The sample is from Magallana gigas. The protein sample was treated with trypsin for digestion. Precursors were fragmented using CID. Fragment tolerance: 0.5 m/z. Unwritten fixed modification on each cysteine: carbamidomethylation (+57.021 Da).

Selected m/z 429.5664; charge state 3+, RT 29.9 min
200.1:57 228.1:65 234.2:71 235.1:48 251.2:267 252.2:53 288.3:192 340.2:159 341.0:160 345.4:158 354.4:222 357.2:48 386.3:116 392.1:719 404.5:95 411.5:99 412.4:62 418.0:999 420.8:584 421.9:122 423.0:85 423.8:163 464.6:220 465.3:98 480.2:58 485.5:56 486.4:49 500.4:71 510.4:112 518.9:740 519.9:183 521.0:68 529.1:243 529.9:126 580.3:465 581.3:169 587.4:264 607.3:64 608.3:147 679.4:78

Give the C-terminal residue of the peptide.
Arginine (R)

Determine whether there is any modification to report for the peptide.
No modifications to list.

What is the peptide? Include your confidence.
LHNDKVYELR
ID confidence: 99%
Runners-up: -

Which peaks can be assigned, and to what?
| m/z | ion |
|---|---|
| 251.2 | b2 |
| 288.3 | y2 |
| 340.2 | y5++ |
| 345.4 | b6-H2O++ |
| 354.4 | b6++ |
| 392.1 | y9+++ |
| 404.5 | y6++ |
| 423.8 | precursor-H2O+++ |
| 480.2 | b4 |
| 500.4 | b8++ |
| 518.9 | y8++ |
| 580.3 | y4 |
| 581.3 | y4 iso1 |
| 587.4 | y9++ |
| 608.3 | b5 |
| 679.4 | y5 |

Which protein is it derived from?
NIPSNAP domain-containing protein (A0A8W8MUR6), residues 27 to 36 (shared; other genes: 2).

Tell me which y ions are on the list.
y2, y4, y5, y6, y8 and y9.